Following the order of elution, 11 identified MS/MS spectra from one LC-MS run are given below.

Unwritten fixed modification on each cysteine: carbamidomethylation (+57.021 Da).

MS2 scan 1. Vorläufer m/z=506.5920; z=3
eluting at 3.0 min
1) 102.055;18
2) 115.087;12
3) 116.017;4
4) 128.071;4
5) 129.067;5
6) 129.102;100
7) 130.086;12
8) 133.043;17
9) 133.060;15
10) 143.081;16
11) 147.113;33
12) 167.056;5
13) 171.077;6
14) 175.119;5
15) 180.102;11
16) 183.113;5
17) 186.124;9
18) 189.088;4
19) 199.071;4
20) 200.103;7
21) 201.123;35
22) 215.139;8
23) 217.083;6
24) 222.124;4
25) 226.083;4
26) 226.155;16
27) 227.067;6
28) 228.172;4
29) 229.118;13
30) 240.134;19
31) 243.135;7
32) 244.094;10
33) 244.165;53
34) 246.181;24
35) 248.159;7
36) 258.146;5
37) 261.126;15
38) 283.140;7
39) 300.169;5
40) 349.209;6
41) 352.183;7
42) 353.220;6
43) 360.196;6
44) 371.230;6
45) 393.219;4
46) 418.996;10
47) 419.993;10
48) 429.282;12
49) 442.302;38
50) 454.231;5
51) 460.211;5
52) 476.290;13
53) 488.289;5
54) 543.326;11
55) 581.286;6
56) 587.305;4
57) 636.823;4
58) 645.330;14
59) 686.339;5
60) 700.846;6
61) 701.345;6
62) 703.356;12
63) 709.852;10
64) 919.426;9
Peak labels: 129.102 is y1-H2O+, 244.165 is y2+, 201.123 is a2+, 147.113 is y1+, 102.055 is immonium E, 133.043 is immonium C(cam), 226.155 is y2-H2O+, 645.330 is y11++, 229.118 is b2+, 429.282 is y4+, 130.086 is y1-NH3+, 703.356 is y6+, 543.326 is y5+, 709.852 is y12++, 919.426 is y8+, 352.183 is y6++, 371.230 is int. EKL, 581.286 is y10++, 701.345 is y12-NH3++, 353.220 is int. EKL-H2O, 700.846 is y12-H2O++, 686.339 is b12++, 300.169 is b5++, 636.823 is y11-NH3++
Interpretation: VEKLESECNGKPK
How sure: 0.99
PTMs: only the fixed ones
Precursor mass error: -0.9 ppm
Bond coverage: 9 of 12
Observed mass: 1516.754 Da

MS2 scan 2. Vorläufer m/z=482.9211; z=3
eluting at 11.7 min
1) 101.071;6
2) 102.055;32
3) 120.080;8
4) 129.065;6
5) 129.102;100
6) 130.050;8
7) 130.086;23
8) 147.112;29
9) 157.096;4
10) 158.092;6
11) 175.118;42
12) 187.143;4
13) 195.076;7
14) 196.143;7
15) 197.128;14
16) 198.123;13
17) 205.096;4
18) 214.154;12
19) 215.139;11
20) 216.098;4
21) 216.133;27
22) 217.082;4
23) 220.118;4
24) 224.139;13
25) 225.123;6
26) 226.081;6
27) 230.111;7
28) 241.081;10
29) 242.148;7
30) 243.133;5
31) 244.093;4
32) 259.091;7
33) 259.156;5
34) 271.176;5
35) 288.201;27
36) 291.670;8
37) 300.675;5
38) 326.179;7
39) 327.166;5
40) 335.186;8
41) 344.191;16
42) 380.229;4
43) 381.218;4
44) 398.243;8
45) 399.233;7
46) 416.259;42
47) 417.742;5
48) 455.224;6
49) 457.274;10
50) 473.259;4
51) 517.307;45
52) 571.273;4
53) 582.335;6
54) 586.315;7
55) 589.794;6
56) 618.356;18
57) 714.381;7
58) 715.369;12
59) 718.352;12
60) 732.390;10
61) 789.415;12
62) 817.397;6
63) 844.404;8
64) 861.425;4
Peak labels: 517.307 is y4+, 175.118 is y1+, 416.259 is y3+, 102.055 is immonium E, 216.133 is b2+, 288.201 is y2+, 618.356 is y5+, 344.191 is b3+, 198.123 is b2-H2O+, 214.154 is int. QL-CO, 215.139 is int. LE-CO, 457.274 is b4+, 732.390 is y6+, 241.081 is int. EE-H2O, 844.404 is y7-NH3+, 259.091 is int. EE, 399.233 is y3-NH3+, 586.315 is b5+, 714.381 is y6-H2O+, 230.111 is int. TQ, 326.179 is b3-H2O+, 242.148 is int. QL, 226.081 is int. EN-H2O, 225.123 is int. LE-H2O, 158.092 is y1-NH3+, 101.071 is immonium Q, 300.675 is y5-H2O++, 327.166 is b3-NH3+, 243.133 is int. LE, 259.156 is y4++, 271.176 is y2-NH3+, 216.098 is int. NT, 244.093 is int. EN, 571.273 is b10-H2O++
Interpretation: SKQLEENTTQLR
How sure: 0.99
PTMs: none
Precursor mass error: -4.1 ppm
Bond coverage: 10 of 11
Observed mass: 1445.741 Da

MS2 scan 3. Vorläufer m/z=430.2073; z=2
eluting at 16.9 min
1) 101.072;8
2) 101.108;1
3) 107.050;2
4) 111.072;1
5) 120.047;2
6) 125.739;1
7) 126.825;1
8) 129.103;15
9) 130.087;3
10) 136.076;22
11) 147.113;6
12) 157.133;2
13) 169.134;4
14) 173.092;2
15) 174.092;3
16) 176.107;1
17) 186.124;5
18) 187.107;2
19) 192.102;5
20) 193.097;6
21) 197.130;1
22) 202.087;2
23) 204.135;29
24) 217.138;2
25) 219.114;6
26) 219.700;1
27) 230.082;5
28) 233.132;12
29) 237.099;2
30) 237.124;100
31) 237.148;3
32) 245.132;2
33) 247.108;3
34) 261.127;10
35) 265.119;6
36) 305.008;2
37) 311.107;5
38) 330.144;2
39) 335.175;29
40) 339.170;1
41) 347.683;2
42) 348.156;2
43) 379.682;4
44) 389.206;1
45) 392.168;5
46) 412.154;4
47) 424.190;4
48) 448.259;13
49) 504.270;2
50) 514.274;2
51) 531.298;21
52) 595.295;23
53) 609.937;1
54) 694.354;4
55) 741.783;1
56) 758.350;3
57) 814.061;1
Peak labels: 237.124 is a2+, 204.135 is y2+, 335.175 is y3+, 595.295 is y5+, 136.076 is immonium Y, 531.298 is y5-CH4SO+, 129.103 is y1-H2O+, 448.259 is y4+, 233.132 is int. M(ox)I-CO, 261.127 is int. M(ox)I, 265.119 is b2+, 147.113 is y1+, 311.107 is int. YM(ox), 186.124 is y2-H2O+, 392.168 is int. M(ox)IM, 412.154 is b3+, 424.190 is int. YM(ox)I, 379.682 is y6++, 247.108 is b2-H2O+, 130.087 is y1-NH3+, 217.138 is int. IM-CO, 347.683 is y6-CH4SO++, 187.107 is y2-NH3+, 348.156 is b3-CH4SO+, 245.132 is int. IM, 101.108 is immonium K
Interpretation: TYM(ox)IMGK
How sure: 0.99
PTMs: oxidation on M3
Precursor mass error: +2.4 ppm
Bond coverage: 6 of 6
Observed mass: 858.400 Da

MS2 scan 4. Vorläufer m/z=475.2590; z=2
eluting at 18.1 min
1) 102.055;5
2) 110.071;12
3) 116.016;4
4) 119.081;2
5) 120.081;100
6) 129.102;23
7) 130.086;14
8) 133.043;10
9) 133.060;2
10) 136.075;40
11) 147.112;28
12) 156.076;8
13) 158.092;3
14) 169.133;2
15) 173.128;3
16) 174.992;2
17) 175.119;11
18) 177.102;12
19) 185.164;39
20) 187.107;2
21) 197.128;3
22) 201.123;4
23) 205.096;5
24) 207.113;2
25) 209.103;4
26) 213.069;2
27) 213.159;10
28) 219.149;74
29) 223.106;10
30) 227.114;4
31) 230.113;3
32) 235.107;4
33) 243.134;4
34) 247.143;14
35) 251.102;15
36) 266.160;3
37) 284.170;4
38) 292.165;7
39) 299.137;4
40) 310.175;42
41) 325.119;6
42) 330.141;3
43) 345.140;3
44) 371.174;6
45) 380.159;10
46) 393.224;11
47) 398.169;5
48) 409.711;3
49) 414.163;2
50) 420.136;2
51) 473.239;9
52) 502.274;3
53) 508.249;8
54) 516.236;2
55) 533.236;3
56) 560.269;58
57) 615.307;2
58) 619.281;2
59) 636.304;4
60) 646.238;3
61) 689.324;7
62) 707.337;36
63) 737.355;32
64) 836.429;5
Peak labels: 120.081 is immonium F, 185.164 is a2+, 737.355 is y6+, 393.224 is y3+, 175.119 is y1+, 213.159 is b2+, 508.249 is y4+, 836.429 is y7+, 636.304 is y5+, 345.140 is int. TQD, 158.092 is y1-NH3+, 409.711 is y7-H2O++, 619.281 is y5-NH3+
Interpretation: IVTQDFAR
How sure: 0.99
PTMs: none
Precursor mass error: +0.6 ppm
Bond coverage: 6 of 7
Observed mass: 948.503 Da

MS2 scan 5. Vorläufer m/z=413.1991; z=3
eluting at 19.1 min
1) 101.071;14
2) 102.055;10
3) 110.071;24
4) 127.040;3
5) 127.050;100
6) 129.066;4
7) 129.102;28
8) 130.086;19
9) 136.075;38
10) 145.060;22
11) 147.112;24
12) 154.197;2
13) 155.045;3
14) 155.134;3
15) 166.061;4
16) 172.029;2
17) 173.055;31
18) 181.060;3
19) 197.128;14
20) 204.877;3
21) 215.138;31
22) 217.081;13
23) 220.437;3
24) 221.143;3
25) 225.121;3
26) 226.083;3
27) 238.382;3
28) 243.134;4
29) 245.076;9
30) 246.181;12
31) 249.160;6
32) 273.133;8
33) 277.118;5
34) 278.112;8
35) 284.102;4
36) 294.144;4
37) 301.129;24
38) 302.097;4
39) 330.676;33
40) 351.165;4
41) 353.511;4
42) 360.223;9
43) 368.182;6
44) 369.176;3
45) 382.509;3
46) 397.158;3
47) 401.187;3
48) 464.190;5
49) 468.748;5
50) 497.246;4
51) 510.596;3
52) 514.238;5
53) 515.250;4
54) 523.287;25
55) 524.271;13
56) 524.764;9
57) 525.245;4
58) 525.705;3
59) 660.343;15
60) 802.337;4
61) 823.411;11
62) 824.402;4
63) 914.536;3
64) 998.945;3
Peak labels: 136.075 is immonium Y, 330.676 is y5++, 173.055 is b2+, 215.138 is int. EI-CO, 129.102 is y1-H2O+, 523.287 is y4+, 110.071 is immonium H, 301.129 is int. YH, 147.112 is y1+, 145.060 is a2+, 130.086 is y1-NH3+, 660.343 is y5+, 217.081 is int. DE-CO, 246.181 is y2+, 823.411 is y6+, 102.055 is immonium E, 245.076 is int. DE, 360.223 is y3+, 278.112 is int. YN, 273.133 is int. YH-CO, 514.238 is int. HYNV, 468.748 is y7++, 464.190 is int. YHY, 302.097 is b3+, 243.134 is int. EI, 225.121 is int. EI-H2O, 155.045 is b2-H2O+
Interpretation: GDEIYHYNVK
How sure: 0.99
PTMs: none
Precursor mass error: -1.6 ppm
Bond coverage: 8 of 9
Observed mass: 1236.575 Da

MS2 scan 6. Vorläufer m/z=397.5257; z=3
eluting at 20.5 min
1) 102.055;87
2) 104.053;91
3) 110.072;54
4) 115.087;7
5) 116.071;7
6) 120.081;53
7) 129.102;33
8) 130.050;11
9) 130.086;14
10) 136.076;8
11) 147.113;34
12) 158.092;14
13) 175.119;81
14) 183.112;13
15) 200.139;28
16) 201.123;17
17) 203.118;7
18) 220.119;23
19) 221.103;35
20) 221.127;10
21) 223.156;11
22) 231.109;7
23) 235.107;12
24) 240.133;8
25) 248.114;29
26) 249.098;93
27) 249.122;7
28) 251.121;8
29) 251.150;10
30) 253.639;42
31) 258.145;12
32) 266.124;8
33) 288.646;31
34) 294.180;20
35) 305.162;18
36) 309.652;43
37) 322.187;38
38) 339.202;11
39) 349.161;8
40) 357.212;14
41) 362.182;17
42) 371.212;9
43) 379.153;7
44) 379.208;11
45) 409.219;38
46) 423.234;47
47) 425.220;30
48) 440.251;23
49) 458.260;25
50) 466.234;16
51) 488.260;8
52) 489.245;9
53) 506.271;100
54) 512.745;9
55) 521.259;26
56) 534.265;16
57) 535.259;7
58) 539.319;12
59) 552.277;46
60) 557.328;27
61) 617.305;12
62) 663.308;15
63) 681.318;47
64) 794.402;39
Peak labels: 104.053 is immonium M, 102.055 is immonium E, 175.119 is y1+, 110.072 is immonium H, 120.081 is immonium F, 423.234 is y3+, 681.318 is y5+, 552.277 is y4+, 794.402 is y6+, 322.187 is y2+, 521.259 is y8-H2O++, 305.162 is y2-NH3+, 466.234 is y7++, 534.265 is y4-H2O+, 663.308 is y5-H2O+, 158.092 is y1-NH3+, 379.208 is int. QHI, 379.153 is b3-H2O+, 203.118 is y3-H2O++
Interpretation: MQHIEETFR
How sure: 0.99
PTMs: none
Precursor mass error: +0.2 ppm
Bond coverage: 7 of 8
Observed mass: 1189.555 Da
Another precursor seems to contribute: KEVTVEPSFR (3+), giving 258.145 is b2+, 357.212 is b3+, 409.219 is y3+, 458.260 is b4+, 506.271 is y4+, 557.328 is b5+

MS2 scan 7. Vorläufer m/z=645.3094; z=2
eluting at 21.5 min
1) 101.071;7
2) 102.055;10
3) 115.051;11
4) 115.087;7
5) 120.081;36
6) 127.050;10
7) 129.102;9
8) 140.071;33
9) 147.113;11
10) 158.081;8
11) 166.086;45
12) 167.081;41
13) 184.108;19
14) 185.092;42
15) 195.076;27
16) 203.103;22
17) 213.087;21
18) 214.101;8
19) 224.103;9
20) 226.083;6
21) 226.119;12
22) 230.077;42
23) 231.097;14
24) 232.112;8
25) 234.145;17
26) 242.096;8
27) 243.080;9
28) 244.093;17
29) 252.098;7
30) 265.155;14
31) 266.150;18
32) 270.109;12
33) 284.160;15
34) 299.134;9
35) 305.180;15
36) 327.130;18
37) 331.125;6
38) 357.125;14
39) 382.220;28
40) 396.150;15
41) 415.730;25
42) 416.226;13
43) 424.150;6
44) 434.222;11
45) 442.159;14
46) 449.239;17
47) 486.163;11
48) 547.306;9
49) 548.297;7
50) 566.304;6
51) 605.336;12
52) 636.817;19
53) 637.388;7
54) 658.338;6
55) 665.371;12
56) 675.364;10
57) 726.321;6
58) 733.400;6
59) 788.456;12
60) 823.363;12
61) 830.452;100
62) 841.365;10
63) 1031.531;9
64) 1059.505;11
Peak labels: 195.076 is b2-CH4SO+, 234.145 is y2+, 305.180 is y3+, 434.222 is y4+, 147.113 is y1+, 675.364 is y6+, 102.055 is immonium E, 129.102 is y1-H2O+, 1031.531 is y9+, 547.306 is y5+, 101.071 is immonium Q, 658.338 is y6-NH3+
Interpretation: (pyro)-QM(ox)NEIQIEASK
How sure: 0.90
PTMs: cyclisation to pyroglutamate on the N-terminus and oxidation on M2
Precursor mass error: +5.7 ppm
Bond coverage: 7 of 10
Observed mass: 1288.604 Da

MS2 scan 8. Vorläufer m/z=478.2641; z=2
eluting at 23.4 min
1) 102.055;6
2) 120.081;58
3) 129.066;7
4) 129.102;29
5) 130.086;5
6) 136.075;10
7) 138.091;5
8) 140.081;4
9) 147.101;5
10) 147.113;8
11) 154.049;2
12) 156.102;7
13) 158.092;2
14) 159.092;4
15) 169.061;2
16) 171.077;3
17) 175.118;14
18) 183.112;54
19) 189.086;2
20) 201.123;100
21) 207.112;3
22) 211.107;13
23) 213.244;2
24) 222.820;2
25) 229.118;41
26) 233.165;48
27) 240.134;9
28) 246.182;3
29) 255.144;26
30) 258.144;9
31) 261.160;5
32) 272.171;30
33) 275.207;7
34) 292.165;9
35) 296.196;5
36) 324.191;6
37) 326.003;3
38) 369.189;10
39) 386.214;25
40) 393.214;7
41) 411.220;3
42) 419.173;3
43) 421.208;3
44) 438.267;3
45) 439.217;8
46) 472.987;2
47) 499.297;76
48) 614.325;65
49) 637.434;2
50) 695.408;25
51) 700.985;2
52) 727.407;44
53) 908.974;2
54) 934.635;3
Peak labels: 201.123 is a2+, 499.297 is y4+, 614.325 is y5+, 727.407 is y6+, 229.118 is b2+, 272.171 is y2+, 255.144 is y2-NH3+, 386.214 is y3+, 175.118 is y1+, 211.107 is b2-H2O+, 369.189 is y3-NH3+, 439.217 is b4-H2O+, 324.191 is b3-H2O+, 102.055 is a1+, 158.092 is y1-NH3+
Interpretation: EVLDINPR
How sure: 0.99
PTMs: none
Precursor mass error: +0.2 ppm
Bond coverage: 6 of 7
Observed mass: 954.514 Da

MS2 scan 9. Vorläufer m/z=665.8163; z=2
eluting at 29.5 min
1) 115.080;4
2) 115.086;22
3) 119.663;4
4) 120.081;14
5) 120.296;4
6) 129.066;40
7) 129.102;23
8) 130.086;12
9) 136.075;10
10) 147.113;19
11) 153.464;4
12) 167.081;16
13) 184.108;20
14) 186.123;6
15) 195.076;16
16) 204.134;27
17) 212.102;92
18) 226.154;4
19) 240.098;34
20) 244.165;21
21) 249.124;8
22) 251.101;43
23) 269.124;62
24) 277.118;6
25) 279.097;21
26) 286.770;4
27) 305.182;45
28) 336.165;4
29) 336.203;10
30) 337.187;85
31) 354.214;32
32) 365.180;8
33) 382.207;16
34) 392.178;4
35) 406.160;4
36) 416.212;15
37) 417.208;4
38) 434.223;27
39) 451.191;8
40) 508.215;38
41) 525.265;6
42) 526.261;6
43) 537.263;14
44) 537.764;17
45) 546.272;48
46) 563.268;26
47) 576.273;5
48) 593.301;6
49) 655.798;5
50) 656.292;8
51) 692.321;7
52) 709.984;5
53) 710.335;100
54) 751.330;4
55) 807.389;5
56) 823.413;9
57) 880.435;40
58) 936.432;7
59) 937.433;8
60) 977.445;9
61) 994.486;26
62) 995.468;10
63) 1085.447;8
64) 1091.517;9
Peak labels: 710.335 is y6+, 212.102 is a2+, 269.124 is int. PNG, 546.272 is y10++, 305.182 is y3+, 880.435 is y8+, 508.215 is b5+, 240.098 is b2+, 204.134 is y2+, 434.223 is y4+, 563.268 is y5+, 994.486 is y9+, 129.102 is y1-H2O+, 147.113 is y1+, 537.764 is y10-NH3++, 382.207 is int. PNGI, 416.212 is y4-H2O+, 537.263 is y10-H2O++, 120.081 is immonium F, 130.086 is y1-NH3+, 823.413 is y7+, 249.124 is int. FE-CO, 451.191 is b4+, 692.321 is y6-H2O+, 277.118 is int. FE, 186.123 is y2-H2O+, 406.160 is int. FEE
Interpretation: (pyro)-QQPNGIFEETGK
How sure: 0.99
PTMs: cyclisation to pyroglutamate on the N-terminus
Precursor mass error: -1.5 ppm
Bond coverage: 10 of 11
Observed mass: 1329.618 Da

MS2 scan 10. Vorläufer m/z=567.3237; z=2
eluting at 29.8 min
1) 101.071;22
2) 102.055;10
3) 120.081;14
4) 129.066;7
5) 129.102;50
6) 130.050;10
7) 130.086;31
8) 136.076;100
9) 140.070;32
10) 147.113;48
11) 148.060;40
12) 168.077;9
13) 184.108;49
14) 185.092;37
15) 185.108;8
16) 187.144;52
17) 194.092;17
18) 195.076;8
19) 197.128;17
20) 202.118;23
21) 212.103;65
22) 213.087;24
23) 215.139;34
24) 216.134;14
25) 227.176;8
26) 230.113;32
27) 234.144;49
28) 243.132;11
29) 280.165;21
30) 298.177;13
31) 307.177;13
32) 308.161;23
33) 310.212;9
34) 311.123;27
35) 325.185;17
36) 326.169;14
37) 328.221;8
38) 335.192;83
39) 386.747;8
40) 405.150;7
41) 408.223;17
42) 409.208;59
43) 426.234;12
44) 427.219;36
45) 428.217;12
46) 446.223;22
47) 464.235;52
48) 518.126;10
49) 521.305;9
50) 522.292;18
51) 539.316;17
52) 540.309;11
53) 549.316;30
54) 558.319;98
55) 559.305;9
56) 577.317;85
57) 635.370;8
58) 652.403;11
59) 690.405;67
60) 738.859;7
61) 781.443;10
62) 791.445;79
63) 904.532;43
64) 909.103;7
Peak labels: 558.319 is p-H2O++, 577.317 is y5+, 335.192 is y3+, 791.445 is y7+, 690.405 is y6+, 212.103 is b2-H2O+, 464.235 is y4+, 187.144 is int. TL-CO, 129.102 is y1-H2O+, 234.144 is y2+, 147.113 is y1+, 904.532 is y8+, 427.219 is b4-NH3+, 215.139 is int. TL, 230.113 is b2+, 130.086 is y1-NH3+, 213.087 is b2-NH3+, 202.118 is a2+, 101.071 is a1+, 446.223 is y4-H2O+, 197.128 is int. TL-H2O, 325.185 is b3-H2O+, 539.316 is b5-H2O+, 326.169 is b3-NH3+, 216.134 is y2-H2O+, 426.234 is b4-H2O+, 652.403 is b6-H2O+, 243.132 is int. LE, 102.055 is immonium E, 781.443 is b7-H2O+, 310.212 is int. LTL-H2O, 559.305 is y5-H2O+, 227.176 is int. LL, 328.221 is int. LTL
Interpretation: QTLTLLETSK
How sure: 0.99
PTMs: none
Precursor mass error: -1.0 ppm
Bond coverage: 8 of 9
Observed mass: 1132.633 Da

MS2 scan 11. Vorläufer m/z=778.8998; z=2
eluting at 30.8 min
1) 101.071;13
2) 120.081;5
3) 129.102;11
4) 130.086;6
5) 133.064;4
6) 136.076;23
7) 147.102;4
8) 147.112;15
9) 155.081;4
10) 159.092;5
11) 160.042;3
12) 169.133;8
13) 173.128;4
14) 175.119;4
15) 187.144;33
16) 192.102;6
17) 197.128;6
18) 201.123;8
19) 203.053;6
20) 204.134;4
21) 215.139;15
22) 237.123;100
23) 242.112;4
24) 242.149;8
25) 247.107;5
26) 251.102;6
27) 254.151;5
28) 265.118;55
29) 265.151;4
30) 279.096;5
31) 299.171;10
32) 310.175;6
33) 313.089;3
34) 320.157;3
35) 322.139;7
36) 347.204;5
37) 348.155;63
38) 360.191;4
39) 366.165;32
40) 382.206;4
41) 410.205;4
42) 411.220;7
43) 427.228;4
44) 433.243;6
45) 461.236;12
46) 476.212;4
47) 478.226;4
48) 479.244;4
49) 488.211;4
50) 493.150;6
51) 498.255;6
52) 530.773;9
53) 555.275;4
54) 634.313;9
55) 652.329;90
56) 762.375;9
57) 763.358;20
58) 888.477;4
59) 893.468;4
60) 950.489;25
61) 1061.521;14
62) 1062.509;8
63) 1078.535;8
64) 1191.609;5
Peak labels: 237.123 is a2+, 652.329 is y6+, 348.155 is b3-H2O+, 265.118 is b2+, 187.144 is int. TI-CO, 366.165 is b3+, 950.489 is y9+, 136.076 is immonium Y, 763.358 is y7-NH3+, 215.139 is int. TI, 147.112 is y1+, 1061.521 is y10-NH3+, 101.071 is immonium Q, 461.236 is b4-H2O+, 129.102 is y1-H2O+, 299.171 is int. IQG, 530.773 is y10-H2O++, 762.375 is y7-H2O+, 634.313 is y6-H2O+, 242.149 is int. IQ, 411.220 is y3+, 130.086 is y1-NH3+, 197.128 is int. TI-H2O, 310.175 is y2+, 498.255 is y4+, 247.107 is b2-H2O+, 479.244 is b4+, 427.228 is int. QGLQ, 242.112 is int. PGS, 555.275 is y5+, 155.081 is int. PG, 893.468 is y8+
Interpretation: TYTIQGLQPGSTYK
How sure: 0.99
PTMs: none
Precursor mass error: -2.0 ppm
Bond coverage: 11 of 13
Observed mass: 1555.785 Da

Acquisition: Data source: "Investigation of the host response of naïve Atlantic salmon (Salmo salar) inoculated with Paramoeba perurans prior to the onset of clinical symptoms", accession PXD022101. organism=Salmo salar. Naive Atlantic salmon were challenged with the amoeba Paramoeba perurans, the cause of amoebic gill disease, and gill and serum were sampled from unchallenged controls and at 2, 3, 4, 7, 9, 11 and 14 days post-inoculation (four fish per timepoint). Label-free proteomics compared each timepoint with naive controls to characterise the early host immune response. This deposit holds serum runs only. Recorded for this sample: material: blood serum. Protease: trypsin. The spectra come from Q Exactive, and fragmentation was by HCD.